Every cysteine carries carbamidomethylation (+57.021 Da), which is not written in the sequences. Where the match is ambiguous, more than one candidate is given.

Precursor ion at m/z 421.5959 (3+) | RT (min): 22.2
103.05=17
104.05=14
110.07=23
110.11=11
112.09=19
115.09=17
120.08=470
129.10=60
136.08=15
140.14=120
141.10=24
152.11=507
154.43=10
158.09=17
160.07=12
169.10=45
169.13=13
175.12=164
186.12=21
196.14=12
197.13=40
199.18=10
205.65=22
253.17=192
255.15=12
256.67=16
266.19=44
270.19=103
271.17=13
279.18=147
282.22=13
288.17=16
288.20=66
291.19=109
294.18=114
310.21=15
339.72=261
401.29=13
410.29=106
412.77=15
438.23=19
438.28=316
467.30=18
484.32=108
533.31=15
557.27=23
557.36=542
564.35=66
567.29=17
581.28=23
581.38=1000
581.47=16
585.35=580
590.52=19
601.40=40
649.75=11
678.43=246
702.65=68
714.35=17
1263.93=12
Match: LRPAFPPK(cr)IR - 0.99
Modified residues: crotonylation on K8 | Molecular formula: C61H99N17O12 | Mass error: -0.0 ppm | Intensity explained: 77% | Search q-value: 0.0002 | From protein: Succinate dehydrogenase flavoprotein subunit (sdhA, P0AC43) | Protein positions: 577-586 | Taxon: Escherichia coli | Observed mass: 1261.766 Da | Stretches of unproven order: L1-R2, P3-A4
Fragment assignments:
103.05=17 n/a
104.05=14 n/a
110.07=23 n/a
110.11=11 n/a
112.09=19 Imm-R-NH3
115.09=17 n/a
120.08=470 Imm-F
129.10=60 n/a
136.08=15 n/a
140.14=120 n/a
141.10=24 internal PA-CO
152.11=507 n/a
154.43=10 n/a
158.09=17 y1-NH3
160.07=12 n/a
169.10=45 internal PA
169.13=13 n/a
175.12=164 y1
186.12=21 n/a
196.14=12 n/a
197.13=40 n/a
199.18=10 n/a
205.65=22 n/a
253.17=192 b2-NH3
255.15=12 n/a
256.67=16 n/a
266.19=44 internal PK(cr)-CO
270.19=103 b2
271.17=13 y2-NH3
279.18=147 n/a
282.22=13 internal K(cr)I-CO
288.17=16 n/a
288.20=66 y2
291.19=109 y4++
294.18=114 internal PK(cr)
310.21=15 internal K(cr)I
339.72=261 y5++
401.29=13 n/a
410.29=106 a4
412.77=15 n/a
438.23=19 n/a
438.28=316 b4
467.30=18 y3-NH3
484.32=108 y3
533.31=15 n/a
557.27=23 n/a
557.36=542 a5
564.35=66 y4-NH3
567.29=17 n/a
581.28=23 n/a
581.38=1000 y4
581.47=16 n/a
585.35=580 b5
590.52=19 n/a
601.40=40 n/a
649.75=11 n/a
678.43=246 y5
702.65=68 n/a
714.35=17 n/a
1263.93=12 n/a

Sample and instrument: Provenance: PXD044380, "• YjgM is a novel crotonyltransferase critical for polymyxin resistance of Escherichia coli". Sample source (organism): Escherichia coli. Recorded for this sample: material: whole-cell protein; genotype: wild type; extract: crotonyl-lysine peptide enrichment. Cleavage enzyme: trypsin. Spectra were recorded on Q Exactive using HCD fragmentation.